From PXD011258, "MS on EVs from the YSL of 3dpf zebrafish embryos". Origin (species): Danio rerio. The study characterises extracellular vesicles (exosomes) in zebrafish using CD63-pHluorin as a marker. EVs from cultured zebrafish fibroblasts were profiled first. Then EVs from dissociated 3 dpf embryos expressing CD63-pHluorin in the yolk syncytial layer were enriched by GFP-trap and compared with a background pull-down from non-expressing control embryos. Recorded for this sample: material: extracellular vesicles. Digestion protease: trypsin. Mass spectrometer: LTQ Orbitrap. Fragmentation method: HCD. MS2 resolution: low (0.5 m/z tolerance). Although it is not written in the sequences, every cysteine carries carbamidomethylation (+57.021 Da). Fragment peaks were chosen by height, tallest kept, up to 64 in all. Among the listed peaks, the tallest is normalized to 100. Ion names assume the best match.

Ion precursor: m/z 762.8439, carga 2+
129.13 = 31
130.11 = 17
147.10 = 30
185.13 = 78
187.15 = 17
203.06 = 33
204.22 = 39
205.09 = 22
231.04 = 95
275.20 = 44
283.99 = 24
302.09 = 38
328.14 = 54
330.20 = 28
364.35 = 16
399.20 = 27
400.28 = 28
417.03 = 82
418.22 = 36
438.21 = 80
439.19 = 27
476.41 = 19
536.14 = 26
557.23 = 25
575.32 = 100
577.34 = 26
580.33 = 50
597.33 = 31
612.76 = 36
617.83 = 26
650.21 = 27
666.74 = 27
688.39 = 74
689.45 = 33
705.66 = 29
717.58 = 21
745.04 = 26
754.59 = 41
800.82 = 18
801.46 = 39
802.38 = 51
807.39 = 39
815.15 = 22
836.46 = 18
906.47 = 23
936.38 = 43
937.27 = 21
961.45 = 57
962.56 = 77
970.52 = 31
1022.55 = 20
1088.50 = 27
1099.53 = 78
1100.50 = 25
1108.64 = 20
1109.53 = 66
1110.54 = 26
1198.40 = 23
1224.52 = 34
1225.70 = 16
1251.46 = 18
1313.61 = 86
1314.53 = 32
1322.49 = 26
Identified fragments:
129.13	y1-H2O
147.10	y1
187.15	y2-NH3
203.06	a2
204.22	y2
231.04	b2
275.20	y3
283.99	b3-H2O
302.09	b3
399.20	b4-H2O
417.03	b4
438.21	y4
439.19	y4 isotope
536.14	a5
557.23	y5-H2O
575.32	y5
612.76	y10++
688.39	y6
689.45	y6 isotope
705.66	y12++
801.46	y7
961.45	y8
1108.64	y9
Assignment: DDADFCIIHYAGK (near certain)
Formula: C67H97N17O22S; Calculated mass: 1523.6715 Da; Precursor error: +1.2 ppm; Matched intensity: 42%; Bonds covered: 12 of 12; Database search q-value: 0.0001; Protein's organism: Danio rerio; Observed mass: 1523.673 Da